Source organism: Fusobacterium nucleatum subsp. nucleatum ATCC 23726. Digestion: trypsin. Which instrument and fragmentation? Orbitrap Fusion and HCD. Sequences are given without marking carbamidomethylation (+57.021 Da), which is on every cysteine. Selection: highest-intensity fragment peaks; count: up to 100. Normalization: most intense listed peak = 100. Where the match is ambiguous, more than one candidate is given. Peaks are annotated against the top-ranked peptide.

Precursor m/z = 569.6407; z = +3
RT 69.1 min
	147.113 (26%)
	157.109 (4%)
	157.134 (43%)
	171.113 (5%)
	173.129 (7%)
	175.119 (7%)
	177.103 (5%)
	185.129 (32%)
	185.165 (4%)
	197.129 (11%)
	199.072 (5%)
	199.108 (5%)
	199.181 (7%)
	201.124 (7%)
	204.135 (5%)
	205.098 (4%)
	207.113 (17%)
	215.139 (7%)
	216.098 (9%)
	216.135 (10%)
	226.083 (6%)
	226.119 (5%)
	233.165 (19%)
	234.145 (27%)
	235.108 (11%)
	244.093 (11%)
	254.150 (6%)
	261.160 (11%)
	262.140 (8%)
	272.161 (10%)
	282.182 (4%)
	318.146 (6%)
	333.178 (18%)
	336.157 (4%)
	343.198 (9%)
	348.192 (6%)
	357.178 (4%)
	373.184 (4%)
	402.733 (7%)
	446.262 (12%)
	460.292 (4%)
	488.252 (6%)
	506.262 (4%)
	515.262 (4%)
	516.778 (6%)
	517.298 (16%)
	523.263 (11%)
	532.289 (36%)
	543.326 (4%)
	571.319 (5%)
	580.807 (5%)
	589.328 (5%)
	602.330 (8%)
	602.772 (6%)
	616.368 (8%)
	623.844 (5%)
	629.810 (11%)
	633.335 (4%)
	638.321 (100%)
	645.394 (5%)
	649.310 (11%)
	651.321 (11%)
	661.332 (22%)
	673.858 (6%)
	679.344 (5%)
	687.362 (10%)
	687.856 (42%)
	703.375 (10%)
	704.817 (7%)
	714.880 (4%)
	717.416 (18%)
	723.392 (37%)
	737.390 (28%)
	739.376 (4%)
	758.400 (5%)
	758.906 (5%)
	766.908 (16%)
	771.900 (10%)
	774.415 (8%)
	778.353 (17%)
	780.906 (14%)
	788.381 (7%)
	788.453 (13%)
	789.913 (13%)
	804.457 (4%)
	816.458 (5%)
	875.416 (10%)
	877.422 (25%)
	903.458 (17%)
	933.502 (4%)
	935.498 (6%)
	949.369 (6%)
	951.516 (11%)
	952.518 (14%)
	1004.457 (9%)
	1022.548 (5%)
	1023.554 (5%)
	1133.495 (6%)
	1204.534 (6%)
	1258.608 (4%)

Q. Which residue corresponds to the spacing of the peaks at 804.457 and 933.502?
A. Gap: 129.045 | Match: glutamate (E) | Residue mass: 129.043

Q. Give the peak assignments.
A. y(1) (147.11) | y(2)-18 (216.14) | y(2) (234.15) | internal TRD (373.18) | y(7)^2+ (402.73) | b(4)-17 (515.26) | b(4) (532.29) | b(9)^2+ (580.81) | b(10)-17^2+ (629.81) | a(5) (633.34) | b(10)^2+ (638.32) | b(5) (661.33) | b(11)-17^2+ (679.34) | b(11)^2+ (687.86) | b(12)^2+ (737.39) | y(13)-18^2+ (766.91) | b(13)-18^2+ (771.90) | b(6) (774.42) | b(13)^2+ (780.91) | y(7) (804.46) | b(7) (903.46) | y(8) (933.50) | b(10)-17 (1258.61)

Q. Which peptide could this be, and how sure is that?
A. RFIDELETRDVVSK, probability 0.99